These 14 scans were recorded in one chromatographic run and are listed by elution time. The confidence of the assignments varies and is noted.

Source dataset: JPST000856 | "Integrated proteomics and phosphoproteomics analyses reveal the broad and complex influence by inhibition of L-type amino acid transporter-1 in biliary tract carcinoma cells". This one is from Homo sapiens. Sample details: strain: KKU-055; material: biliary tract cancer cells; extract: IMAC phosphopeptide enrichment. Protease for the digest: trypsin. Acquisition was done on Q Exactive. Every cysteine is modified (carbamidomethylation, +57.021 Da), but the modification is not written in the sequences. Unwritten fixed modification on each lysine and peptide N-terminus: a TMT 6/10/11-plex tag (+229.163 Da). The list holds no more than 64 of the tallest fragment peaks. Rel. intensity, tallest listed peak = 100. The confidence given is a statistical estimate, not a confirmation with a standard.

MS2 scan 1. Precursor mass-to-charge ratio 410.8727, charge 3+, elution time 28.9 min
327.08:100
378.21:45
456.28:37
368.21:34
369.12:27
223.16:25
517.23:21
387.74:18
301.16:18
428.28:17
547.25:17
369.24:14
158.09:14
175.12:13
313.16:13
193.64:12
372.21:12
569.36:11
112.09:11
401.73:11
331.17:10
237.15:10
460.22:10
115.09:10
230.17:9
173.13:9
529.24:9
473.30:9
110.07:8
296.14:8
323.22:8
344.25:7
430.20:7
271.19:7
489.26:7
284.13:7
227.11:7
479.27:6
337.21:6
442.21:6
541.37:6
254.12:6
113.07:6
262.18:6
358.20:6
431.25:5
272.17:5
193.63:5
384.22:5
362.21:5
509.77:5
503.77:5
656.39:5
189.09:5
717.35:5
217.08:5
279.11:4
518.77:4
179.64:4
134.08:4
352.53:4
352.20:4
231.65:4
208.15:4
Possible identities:
1) RSISESS(ph)R	70%
2) RSISES(ph)SR	25%
From protein: Pinin (PNN, Q9H307); Location: 689-696
Peak assignments, taking the likeliest candidate:
* 112.09 = imm. R-NH3
* 158.09 = y1-NH3
* 175.12 = y1
* 193.64 = b1^2+
* 230.17 = tag ion
* 237.15 = b2^2+
* 331.17 = y3-H3PO4
* 337.21 = b4^2+
* 378.21 = parent-H3PO4^3+
* 401.73 = b5^2+
* 456.28 = b2-NH3
* 460.22 = y4-H3PO4
* 473.30 = b2
* 547.25 = y5-H3PO4
* 569.36 = b3-NH3
* 656.39 = b4-NH3

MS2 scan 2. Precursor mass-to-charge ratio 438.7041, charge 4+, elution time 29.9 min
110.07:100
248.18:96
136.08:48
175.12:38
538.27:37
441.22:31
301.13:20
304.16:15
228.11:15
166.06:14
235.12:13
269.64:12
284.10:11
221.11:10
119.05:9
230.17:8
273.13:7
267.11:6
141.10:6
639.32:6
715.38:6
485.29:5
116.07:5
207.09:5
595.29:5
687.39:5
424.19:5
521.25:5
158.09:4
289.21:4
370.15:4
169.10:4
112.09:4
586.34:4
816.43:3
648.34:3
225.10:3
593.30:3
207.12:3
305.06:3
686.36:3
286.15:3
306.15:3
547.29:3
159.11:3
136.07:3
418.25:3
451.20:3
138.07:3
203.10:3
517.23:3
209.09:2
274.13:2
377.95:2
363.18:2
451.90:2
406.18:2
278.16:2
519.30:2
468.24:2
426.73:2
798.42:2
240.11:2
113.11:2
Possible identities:
1) YHS(ph)VSTETPHER	30%
2) Y(ph)HSVSTETPHER	20%
3) YHSVS(ph)TETPHER	20%
4) YHSVST(ph)ETPHER	15%
From protein: TBC1 domain family member 1 (TBC1D1, Q86TI0); Location: 625-636
Peak assignments, taking the likeliest candidate:
* 110.07 = imm. H
* 112.09 = imm. R-NH3
* 136.08 = imm. Y
* 158.09 = y1-NH3
* 175.12 = y1
* 207.12 = int(PH-CO)
* 221.11 = y3^2+
* 230.17 = tag ion
* 235.12 = int(PH)
* 267.11 = int(HE)
* 269.64 = y4^2+
* 286.15 = y2-H2O
* 304.16 = y2
* 305.06 = int(HS(ph))
* 424.19 = y3-NH3
* 441.22 = y3
* 521.25 = y4-NH3
* 538.27 = y4
* 639.32 = y5

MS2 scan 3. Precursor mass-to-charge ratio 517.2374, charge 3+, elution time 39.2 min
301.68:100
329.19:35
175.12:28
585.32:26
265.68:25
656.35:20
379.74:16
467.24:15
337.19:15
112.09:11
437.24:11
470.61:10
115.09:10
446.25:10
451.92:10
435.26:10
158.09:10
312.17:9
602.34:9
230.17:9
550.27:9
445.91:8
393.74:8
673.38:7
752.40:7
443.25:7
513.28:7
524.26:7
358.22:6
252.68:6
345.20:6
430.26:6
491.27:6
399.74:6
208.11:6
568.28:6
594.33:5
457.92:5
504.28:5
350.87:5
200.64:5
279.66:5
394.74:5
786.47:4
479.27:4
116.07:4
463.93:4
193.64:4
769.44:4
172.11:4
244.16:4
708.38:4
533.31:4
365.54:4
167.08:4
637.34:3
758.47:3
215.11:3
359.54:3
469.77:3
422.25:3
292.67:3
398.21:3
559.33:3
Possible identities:
1) RTDALT(ph)SS(ph)PGR	75%
2) RTDALTS(ph)S(ph)PGR	15%
3) RTDALT(ph)S(ph)SPGR	10%
From protein: DNA replication licensing factor MCM2 (MCM2, P49736); Location: 34-44
Peak assignments, taking the likeliest candidate:
* 112.09 = imm. R-NH3
* 158.09 = y1-NH3
* 175.12 = y1
* 193.64 = b1^2+
* 215.11 = y2-NH3
* 244.16 = b2^2+
* 292.67 = b3-H2O^2+
* 301.68 = b3^2+
* 312.17 = y3-NH3
* 329.19 = y3
* 337.19 = b4^2+
* 393.74 = b5^2+
* 398.21 = y4-H3PO4
* 435.26 = b6-H3PO4^2+
* 585.32 = b3-NH3
* 602.34 = b3
* 656.35 = b4-NH3
* 673.38 = b4
* 758.47 = a5
* 769.44 = b5-NH3
* 786.47 = b5

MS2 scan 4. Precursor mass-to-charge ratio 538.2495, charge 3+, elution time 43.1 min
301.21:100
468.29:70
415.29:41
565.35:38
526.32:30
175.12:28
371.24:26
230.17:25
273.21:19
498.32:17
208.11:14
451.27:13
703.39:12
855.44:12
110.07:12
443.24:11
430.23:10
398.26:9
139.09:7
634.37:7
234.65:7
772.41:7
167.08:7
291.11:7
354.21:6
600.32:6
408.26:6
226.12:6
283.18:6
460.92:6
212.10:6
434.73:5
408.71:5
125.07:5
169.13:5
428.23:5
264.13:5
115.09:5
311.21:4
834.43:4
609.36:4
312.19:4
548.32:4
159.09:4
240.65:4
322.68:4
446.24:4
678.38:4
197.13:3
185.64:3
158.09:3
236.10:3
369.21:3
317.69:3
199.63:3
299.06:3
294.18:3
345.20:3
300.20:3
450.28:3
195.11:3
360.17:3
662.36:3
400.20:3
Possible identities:
1) APQT(ph)SSS(ph)PPPVR	40%
2) APQTS(ph)SS(ph)PPPVR	35%
3) APQTSS(ph)S(ph)PPPVR	25%
From protein: Serine/arginine repetitive matrix protein 1 (SRRM1, Q8IYB3); Location: 690-701
Peak assignments, taking the likeliest candidate:
* 158.09 = y1-NH3
* 169.13 = int(PV-CO)
* 175.12 = y1
* 195.11 = int(PP)
* 197.13 = int(PV)
* 226.12 = int(PQ)
* 230.17 = tag ion
* 234.65 = y4^2+
* 273.21 = a1
* 283.18 = y5^2+
* 294.18 = int(PPV)
* 301.21 = b1
* 317.69 = y6-H3PO4^2+
* 354.21 = y3-NH3
* 371.24 = y3
* 398.26 = b2
* 450.28 = y4-H2O
* 451.27 = y4-NH3
* 468.29 = y4
* 498.32 = a3
* 526.32 = b3
* 548.32 = y5-NH3
* 565.35 = y5
* 609.36 = b4-H3PO4
* 634.37 = y6-H3PO4

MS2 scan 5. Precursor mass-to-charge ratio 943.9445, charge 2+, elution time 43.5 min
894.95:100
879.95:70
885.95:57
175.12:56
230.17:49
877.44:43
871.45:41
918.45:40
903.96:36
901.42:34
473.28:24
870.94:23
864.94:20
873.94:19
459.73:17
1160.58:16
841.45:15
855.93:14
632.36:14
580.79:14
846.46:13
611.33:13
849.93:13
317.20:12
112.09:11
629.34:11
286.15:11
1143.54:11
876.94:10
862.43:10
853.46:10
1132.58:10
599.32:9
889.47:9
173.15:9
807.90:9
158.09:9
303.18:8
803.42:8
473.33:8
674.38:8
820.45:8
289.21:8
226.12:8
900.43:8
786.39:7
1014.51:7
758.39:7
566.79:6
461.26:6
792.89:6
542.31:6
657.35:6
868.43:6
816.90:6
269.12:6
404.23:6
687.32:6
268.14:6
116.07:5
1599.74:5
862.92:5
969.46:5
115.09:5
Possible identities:
1) SSGGREDLESS(ph)GLQR	90%
2) SSGGREDLES(ph)SGLQR	5%
Mods: phosphorylation on S11; Molecular formula: C69[13C]4H125N23[15N]O32P; Monoisotopic mass: 1885.8734 Da; Explained intensity: 49%; Bonds covered: 10 of 14; From protein: Jupiter microtubule associated homolog 1 (JPT1, Q9UK76); Location: 70-84; Order not fixed by the main ion series: G4-R5, L8-E9, S10-S11, G12-L13
Peak assignments, taking the likeliest candidate:
* 112.09 = imm. R-NH3
* 158.09 = y1-NH3
* 175.12 = y1
* 230.17 = tag ion
* 286.15 = y2-NH3
* 289.21 = a1
* 303.18 = y2
* 317.20 = b1
* 404.23 = b2
* 459.73 = b7^2+
* 461.26 = b3
* 473.28 = y4
* 542.31 = y5-H3PO4
* 580.79 = b9^2+
* 629.34 = y6-H3PO4
* 657.35 = b5-NH3
* 674.38 = b5
* 687.32 = b12-H3PO4^2+
* 786.39 = b6-NH3
* 803.42 = b6
* 807.90 = b14-H3PO4^2+
* 894.95 = parent-H3PO4^2+
* 900.43 = b7-H2O
* 901.42 = b7-NH3
* 918.45 = b7
* 1014.51 = b8-NH3
* 1132.58 = a9
* 1143.54 = b9-NH3
* 1160.58 = b9

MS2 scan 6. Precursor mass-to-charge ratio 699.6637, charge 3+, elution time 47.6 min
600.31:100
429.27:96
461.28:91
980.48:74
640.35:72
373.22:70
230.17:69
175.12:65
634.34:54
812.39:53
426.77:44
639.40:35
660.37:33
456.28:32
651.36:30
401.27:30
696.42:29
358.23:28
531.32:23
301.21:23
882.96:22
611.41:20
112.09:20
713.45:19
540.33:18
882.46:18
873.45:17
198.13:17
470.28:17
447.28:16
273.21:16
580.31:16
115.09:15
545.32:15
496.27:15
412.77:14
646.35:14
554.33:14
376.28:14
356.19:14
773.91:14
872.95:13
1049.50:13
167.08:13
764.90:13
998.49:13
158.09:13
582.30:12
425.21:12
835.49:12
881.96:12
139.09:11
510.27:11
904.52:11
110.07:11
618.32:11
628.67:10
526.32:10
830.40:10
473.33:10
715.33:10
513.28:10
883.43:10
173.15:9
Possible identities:
1) AGAPLGRS(ph)PAPDSAS(ph)PTR	95%
Mods: phosphorylation on S8 and phosphorylation on S15; Molecular formula: C79[13C]4H140N25[15N]O33P2; Monoisotopic mass: 2095.9656 Da; Explained intensity: 60%; Bonds covered: 10 of 17; From protein: T-box transcription factor TBX2 (TBX2, Q13207); Location: 372-389; Order not fixed by the main ion series: P9-S15, P16-T17
Peak assignments:
* 112.09 = imm. R-NH3
* 158.09 = y1-NH3
* 175.12 = y1
* 230.17 = tag ion
* 273.21 = a1
* 301.21 = b1
* 356.19 = y3-NH3
* 358.23 = b2
* 373.22 = y3
* 401.27 = a3
* 426.77 = b7^2+
* 429.27 = b3
* 461.28 = b8-H3PO4^2+
* 510.27 = b8^2+
* 513.28 = y5-H3PO4
* 526.32 = b4
* 545.32 = b10-H3PO4^2+
* 600.31 = y6-H3PO4
* 611.41 = a5
* 639.40 = b5
* 651.36 = b12-H3PO4^2+
* 696.42 = b6
* 715.33 = y7-H3PO4
* 812.39 = y8-H3PO4
* 835.49 = b7-NH3
* 883.43 = y9-H3PO4
* 980.48 = y10-H3PO4

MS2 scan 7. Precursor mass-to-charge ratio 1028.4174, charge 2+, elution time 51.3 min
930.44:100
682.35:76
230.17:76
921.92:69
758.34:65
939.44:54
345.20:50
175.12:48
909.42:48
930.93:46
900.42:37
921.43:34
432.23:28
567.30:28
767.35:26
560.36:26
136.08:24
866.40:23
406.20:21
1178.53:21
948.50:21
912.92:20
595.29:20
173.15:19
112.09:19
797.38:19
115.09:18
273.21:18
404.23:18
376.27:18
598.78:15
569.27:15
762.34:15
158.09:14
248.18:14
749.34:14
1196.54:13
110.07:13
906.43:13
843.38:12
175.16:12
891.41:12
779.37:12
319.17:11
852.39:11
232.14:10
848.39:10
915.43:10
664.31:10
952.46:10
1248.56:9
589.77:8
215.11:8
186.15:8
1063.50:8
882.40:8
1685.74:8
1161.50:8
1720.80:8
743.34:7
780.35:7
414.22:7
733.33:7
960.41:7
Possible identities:
1) DSYS(ph)SSRS(ph)DLYSSGR	65%
2) DSYSS(ph)SRS(ph)DLYSSGR	20%
3) DSYSSS(ph)RS(ph)DLYSSGR	10%
From protein: RNA-binding motif protein, X chromosome (RBMX, P38159); Location: 325-339
Peak assignments, taking the likeliest candidate:
* 112.09 = imm. R-NH3
* 136.08 = imm. Y
* 158.09 = y1-NH3
* 175.12 = y1
* 215.11 = y2-NH3
* 230.17 = tag ion
* 232.14 = y2
* 319.17 = y3
* 345.20 = b1
* 404.23 = a2
* 406.20 = y4
* 414.22 = b2-H2O
* 432.23 = b2
* 567.30 = a3
* 569.27 = y5
* 595.29 = b3
* 664.31 = b4-H3PO4
* 682.35 = y6
* 779.37 = y7-H2O
* 780.35 = y7-NH3
* 797.38 = y7
* 866.40 = y8-H3PO4

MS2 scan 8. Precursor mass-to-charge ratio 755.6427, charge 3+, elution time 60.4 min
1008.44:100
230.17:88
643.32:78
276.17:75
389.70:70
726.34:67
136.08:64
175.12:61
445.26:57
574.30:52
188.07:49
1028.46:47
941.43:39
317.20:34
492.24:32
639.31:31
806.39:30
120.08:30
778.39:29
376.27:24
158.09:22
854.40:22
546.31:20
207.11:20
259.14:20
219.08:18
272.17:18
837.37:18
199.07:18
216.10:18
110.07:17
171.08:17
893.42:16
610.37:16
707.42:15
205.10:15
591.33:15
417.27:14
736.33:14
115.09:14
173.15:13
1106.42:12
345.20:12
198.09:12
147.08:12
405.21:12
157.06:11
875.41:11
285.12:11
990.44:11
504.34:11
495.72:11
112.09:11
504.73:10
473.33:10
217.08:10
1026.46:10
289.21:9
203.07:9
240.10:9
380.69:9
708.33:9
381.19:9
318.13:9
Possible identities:
1) SQES(ph)YSDMSSQSFSETR	85%
2) SQESYS(ph)DMSSQSFSETR	15%
Mods: phosphorylation on S4; Molecular formula: C86[13C]4H139N23[15N]O40PS; Monoisotopic mass: 2263.9143 Da; Explained intensity: 70%; Bonds covered: 13 of 16; From protein: Prickle-like protein 2 (PRICKLE2, Q7Z3G6); Location: 479-495; Order not fixed by the main ion series: S4-D7
Peak assignments, taking the likeliest candidate:
* 112.09 = imm. R-NH3
* 120.08 = imm. F
* 136.08 = imm. Y
* 158.09 = y1-NH3
* 175.12 = y1
* 198.09 = int(SQ-H2O)
* 199.07 = int(SE-H2O)
* 203.07 = int(SD)
* 216.10 = int(SQ)
* 217.08 = int(SE)
* 219.08 = int(MS)
* 230.17 = tag ion
* 259.14 = y2-NH3
* 276.17 = y2
* 289.21 = a1
* 317.20 = b1
* 318.13 = int(SET)
* 405.21 = y3
* 417.27 = a2
* 445.26 = b2
* 492.24 = y4
* 546.31 = a3
* 574.30 = b3
* 639.31 = y5
* 643.32 = b4-H3PO4
* 708.33 = y6-H2O
* 726.34 = y6
* 806.39 = b5-H3PO4
* 837.37 = y7-NH3
* 854.40 = y7
* 893.42 = b6-H3PO4
* 941.43 = y8
* 1008.44 = b7-H3PO4
* 1028.46 = y9
* 1106.42 = b7

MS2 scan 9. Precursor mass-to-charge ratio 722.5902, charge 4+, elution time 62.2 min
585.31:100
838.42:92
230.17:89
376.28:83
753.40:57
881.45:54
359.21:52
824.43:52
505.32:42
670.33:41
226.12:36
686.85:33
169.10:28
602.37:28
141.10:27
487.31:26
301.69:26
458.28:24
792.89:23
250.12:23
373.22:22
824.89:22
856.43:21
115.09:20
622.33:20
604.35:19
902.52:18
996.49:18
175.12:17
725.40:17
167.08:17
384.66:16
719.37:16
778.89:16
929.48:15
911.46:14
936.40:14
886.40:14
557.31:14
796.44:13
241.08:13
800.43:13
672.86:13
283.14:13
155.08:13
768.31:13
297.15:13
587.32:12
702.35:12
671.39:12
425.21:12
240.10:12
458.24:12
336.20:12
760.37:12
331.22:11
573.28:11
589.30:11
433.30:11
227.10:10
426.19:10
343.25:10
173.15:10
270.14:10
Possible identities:
1) EPEPAAGPQAEESATVSAPAPMS(ph)PTR	90%
Mods: phosphorylation on S23; Molecular formula: C116[13C]4H193N31[15N]O46PS; Monoisotopic mass: 2886.3310 Da; Explained intensity: 50%; Bonds covered: 9 of 25; From protein: Sodium channel modifier 1 (SCNM1, Q9BWG6); Location: 161-186; Order not fixed by the main ion series: P2-E3, P4-A5, P8-A18, P19-A20, P21-S23, P24-T25
Peak assignments:
* 175.12 = y1
* 226.12 = int(AGP)
* 230.17 = tag ion
* 283.14 = int(GPQ)
* 297.15 = int(PQA)
* 331.22 = a1
* 359.21 = b1
* 373.22 = y3
* 384.66 = y6^2+
* 426.19 = int(PQAE)
* 557.31 = a3
* 573.28 = y5-H3PO4
* 585.31 = b3
* 670.33 = y6-H3PO4
* 725.40 = a5
* 753.40 = b5
* 768.31 = y6
* 796.44 = a6
* 824.43 = b6
* 838.42 = y8-H3PO4
* 881.45 = b7
* 936.40 = y8
* 996.49 = y10-H3PO4

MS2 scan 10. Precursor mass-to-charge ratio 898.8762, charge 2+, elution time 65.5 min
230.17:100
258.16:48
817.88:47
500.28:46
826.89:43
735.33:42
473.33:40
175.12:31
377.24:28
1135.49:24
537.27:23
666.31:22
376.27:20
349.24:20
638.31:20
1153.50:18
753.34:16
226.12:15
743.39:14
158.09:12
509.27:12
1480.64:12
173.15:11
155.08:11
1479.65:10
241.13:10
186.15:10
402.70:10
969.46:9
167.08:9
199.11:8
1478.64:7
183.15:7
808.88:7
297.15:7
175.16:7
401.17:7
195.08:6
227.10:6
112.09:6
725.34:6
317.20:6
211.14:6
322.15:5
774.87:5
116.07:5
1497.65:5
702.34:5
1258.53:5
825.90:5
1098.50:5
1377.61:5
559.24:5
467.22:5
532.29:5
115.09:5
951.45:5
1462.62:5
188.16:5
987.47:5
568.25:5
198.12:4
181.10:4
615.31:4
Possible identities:
1) FCESPTS(ph)DLEM(ox)R	70%
2) FCESPT(ph)SDLEM(ox)R	20%
3) FCES(ph)PTSDLEM(ox)R	5%
From protein: Zinc finger protein 608 (ZNF608, Q9ULD9); Location: 418-429
Peak assignments, taking the likeliest candidate:
* 112.09 = imm. R-NH3
* 158.09 = y1-NH3
* 175.12 = y1
* 230.17 = tag ion
* 258.16 = y2-CH4SO
* 322.15 = y2
* 349.24 = a1
* 377.24 = b1
* 500.28 = y4-CH4SO
* 509.27 = a2
* 537.27 = b2
* 615.31 = y5-CH4SO
* 638.31 = a3
* 666.31 = b3
* 725.34 = a4
* 735.33 = b4-H2O
* 753.34 = b4
* 951.45 = b6
* 1135.49 = b8-H3PO4
* 1377.61 = b10-H3PO4

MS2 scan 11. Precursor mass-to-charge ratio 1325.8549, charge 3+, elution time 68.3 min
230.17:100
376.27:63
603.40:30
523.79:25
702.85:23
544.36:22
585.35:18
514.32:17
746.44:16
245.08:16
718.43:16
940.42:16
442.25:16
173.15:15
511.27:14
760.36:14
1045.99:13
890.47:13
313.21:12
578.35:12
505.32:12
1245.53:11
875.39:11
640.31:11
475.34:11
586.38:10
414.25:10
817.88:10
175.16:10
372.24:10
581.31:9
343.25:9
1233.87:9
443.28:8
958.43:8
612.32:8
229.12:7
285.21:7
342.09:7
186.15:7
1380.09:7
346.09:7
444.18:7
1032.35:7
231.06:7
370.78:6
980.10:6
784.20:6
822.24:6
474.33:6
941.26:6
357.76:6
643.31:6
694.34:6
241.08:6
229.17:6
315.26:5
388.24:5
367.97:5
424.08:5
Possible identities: unknown

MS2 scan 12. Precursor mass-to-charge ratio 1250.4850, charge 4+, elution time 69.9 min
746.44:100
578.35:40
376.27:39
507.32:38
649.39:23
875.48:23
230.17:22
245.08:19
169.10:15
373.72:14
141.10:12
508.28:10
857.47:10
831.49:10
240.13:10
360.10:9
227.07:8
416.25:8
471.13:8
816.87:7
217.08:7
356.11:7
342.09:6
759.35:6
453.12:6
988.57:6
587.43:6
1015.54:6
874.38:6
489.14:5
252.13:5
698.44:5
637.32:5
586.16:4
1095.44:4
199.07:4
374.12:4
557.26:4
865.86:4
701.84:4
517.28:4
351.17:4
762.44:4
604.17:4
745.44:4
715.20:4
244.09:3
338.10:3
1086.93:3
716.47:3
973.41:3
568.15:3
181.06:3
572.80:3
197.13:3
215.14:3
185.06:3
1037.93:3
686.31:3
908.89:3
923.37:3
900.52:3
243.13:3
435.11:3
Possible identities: unknown

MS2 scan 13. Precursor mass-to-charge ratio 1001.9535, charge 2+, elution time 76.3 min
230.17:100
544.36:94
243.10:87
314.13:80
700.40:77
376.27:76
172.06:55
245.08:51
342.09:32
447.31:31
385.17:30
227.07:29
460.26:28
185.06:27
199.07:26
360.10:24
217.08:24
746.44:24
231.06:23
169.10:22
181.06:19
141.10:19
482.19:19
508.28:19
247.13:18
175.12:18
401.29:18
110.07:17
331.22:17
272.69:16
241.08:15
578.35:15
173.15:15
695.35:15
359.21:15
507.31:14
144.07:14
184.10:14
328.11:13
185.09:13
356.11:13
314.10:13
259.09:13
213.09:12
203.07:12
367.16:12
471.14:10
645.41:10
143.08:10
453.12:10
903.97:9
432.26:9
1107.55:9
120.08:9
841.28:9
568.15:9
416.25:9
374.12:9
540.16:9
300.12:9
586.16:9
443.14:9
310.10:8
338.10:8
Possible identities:
1) TEPS(ph)S(ph)PLSDPSDIIR	65%
2) TEPSS(ph)PLS(ph)DPSDIIR	15%
3) TEPS(ph)SPLS(ph)DPSDIIR	5%
From protein: Zinc finger and BTB domain-containing protein 21 (ZBTB21, Q9ULJ3); Location: 431-445
Peak assignments, taking the likeliest candidate:
* 175.12 = y1
* 230.17 = tag ion
* 331.22 = b1
* 401.29 = y3
* 432.26 = a2
* 460.26 = b2
* 508.28 = y9^2+
* 700.40 = y6

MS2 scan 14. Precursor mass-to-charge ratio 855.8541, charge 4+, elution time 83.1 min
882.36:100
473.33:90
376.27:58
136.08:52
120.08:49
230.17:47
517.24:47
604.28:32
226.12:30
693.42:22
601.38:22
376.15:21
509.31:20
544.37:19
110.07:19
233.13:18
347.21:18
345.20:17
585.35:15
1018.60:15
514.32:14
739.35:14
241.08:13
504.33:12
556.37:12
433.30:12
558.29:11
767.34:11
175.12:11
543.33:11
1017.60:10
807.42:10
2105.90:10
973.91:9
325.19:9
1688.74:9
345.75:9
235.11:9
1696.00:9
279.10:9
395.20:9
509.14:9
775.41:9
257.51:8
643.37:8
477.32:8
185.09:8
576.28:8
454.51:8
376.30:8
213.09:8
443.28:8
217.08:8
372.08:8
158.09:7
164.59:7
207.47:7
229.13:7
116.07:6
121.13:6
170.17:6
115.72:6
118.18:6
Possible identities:
1) DGDSYDPY(ph)DFSDTEEEMPQVHT(ph)PK	40%
2) DGDSYDPYDFS(ph)DTEEEMPQVHT(ph)PK	30%
3) DGDSYDPYDFSDT(ph)EEEMPQVHT(ph)PK	20%
From protein: DNA replication licensing factor MCM3 (MCM3, P25205); Location: 701-724
Peak assignments, taking the likeliest candidate:
* 110.07 = imm. H
* 120.08 = imm. F
* 136.08 = imm. Y
* 185.09 = int(DP-CO)
* 213.09 = int(DP)
* 217.08 = int(DT)
* 226.12 = int(PQ)
* 230.17 = tag ion
* 235.11 = int(FS)
* 279.10 = int(YD)
* 325.19 = int(PQV)
* 345.20 = b1
* 347.21 = y4-H3PO4^2+
* 376.15 = int(YDP)
* 376.27 = y1
* 473.33 = y2
* 509.31 = y7-H3PO4^2+
* 517.24 = b3
* 556.37 = y3-H3PO4
* 558.29 = y7^2+
* 576.28 = a4
* 604.28 = b4
* 693.42 = y4-H3PO4
* 739.35 = a5
* 767.34 = b5
* 882.36 = b6
* 1017.60 = y7-H3PO4